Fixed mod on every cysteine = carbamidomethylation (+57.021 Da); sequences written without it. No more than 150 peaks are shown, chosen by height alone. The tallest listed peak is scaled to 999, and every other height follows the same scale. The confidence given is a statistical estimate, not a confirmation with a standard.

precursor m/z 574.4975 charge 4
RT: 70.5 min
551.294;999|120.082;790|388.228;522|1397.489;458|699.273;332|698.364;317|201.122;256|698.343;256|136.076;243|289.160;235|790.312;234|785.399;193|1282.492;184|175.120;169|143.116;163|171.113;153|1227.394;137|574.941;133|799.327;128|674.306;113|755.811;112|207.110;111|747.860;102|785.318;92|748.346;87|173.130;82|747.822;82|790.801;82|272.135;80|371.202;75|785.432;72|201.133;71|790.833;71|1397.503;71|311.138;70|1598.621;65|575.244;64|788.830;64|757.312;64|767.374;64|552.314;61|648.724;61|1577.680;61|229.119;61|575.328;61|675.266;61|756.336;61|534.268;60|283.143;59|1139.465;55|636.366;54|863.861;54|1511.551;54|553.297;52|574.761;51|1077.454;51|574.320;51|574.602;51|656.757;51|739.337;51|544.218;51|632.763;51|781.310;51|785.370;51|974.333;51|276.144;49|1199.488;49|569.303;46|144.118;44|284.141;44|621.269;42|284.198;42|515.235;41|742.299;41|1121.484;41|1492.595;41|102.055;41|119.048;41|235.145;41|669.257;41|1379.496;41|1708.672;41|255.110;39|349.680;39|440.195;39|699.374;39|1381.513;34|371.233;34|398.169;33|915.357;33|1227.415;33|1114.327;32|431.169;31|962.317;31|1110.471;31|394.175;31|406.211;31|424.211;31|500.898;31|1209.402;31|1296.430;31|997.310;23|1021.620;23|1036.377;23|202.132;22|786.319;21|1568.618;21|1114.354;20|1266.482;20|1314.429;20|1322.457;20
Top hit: AVISPDGECSIDDLSFYVNR with a potassium ion in place of a proton (+37.956 Da) (unlocalised) 90%
Peak labels:
- y1, 175.120
- y2, 289.160
- y3, 388.228
- y4, 551.294
- y5, 698.364
- y5^2+, 349.680
- y6, 785.399
- b2, 171.113
- b3, 284.198
- b4, 371.233
- b6, 621.269
- b12, 1282.492
- b13, 1397.503
- y2-NH3, 272.135
- y3-NH3, 371.202
- y4-NH3, 534.268
- y6-H2O, 767.374
- b10-H2O, 1036.377
- b13-H2O, 1379.496
- b14-H2O, 1492.595
- a2, 143.116
- internal IS-CO, 173.130
- internal IS, 201.122
- internal ID, 229.119
- internal FY-CO, 283.143
- internal FY, 311.138
- internal SFY, 398.169
- imm E, 102.055
- imm F, 120.082
- imm Y, 136.076
- a2 13C, 144.118
- y5 13C, 699.374

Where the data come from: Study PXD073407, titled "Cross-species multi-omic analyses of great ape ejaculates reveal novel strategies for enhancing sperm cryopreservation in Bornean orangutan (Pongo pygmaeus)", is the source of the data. Organisms in this study: Pan troglodytes and Pongo pygmaeus. Experimental condition: material: sperm cells. The digest was prepared with trypsin. Acquisition instrument: Orbitrap Fusion.